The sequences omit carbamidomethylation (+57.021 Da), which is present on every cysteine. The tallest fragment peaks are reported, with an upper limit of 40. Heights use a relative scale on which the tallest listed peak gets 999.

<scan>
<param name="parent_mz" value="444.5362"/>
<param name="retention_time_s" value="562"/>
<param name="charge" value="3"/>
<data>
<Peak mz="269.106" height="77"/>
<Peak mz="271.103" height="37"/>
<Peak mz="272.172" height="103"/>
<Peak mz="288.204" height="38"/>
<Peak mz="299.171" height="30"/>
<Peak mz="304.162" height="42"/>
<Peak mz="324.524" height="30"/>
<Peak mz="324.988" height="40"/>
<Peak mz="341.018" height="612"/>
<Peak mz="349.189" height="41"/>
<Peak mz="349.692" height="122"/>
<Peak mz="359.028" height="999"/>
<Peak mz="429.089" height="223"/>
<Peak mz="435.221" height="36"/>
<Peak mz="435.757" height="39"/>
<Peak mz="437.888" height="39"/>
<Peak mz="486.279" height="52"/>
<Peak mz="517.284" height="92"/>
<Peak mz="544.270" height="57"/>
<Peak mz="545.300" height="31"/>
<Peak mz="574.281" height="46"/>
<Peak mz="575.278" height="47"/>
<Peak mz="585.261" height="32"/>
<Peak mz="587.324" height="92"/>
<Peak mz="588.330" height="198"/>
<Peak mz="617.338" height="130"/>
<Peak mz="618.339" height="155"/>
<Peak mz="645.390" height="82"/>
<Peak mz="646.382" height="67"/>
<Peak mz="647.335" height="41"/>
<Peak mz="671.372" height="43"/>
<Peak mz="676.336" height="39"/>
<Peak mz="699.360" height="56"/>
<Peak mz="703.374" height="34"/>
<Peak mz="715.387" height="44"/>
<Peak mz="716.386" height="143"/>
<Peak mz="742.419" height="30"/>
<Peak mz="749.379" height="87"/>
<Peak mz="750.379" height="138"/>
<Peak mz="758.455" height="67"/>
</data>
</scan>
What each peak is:
288.204: y2 +LR
545.300: y4 +QE
544.270: y8^2
Call: DEYNQHQELR, 90%
Modifications: none
Chemical formula: C55H82N18O21
Calculated monoisotopic mass: 1330.5902 Da
Mass error: -2.6 ppm
Matched intensity: 3%
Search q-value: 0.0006
Neutral mass: 1330.587 Da
Residues the ladder does not order: D1-E2, Y3-H6, Q7-E8, L9-R10

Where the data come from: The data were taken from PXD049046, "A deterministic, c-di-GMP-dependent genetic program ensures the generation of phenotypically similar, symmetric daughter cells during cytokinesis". Sample: Myxococcus xanthus. Experimental condition: material: cells; treatment: biotin 100 µM and cephalexin 35 µg/ml; time: 4 h; medium: 1% CTT liquid medium; extract: streptavidin enrichment of biotinylated proteins, on-bead tryptic digest. Protease used: trypsin. Instrument: Orbitrap Exploris 480; fragmentation: HCD.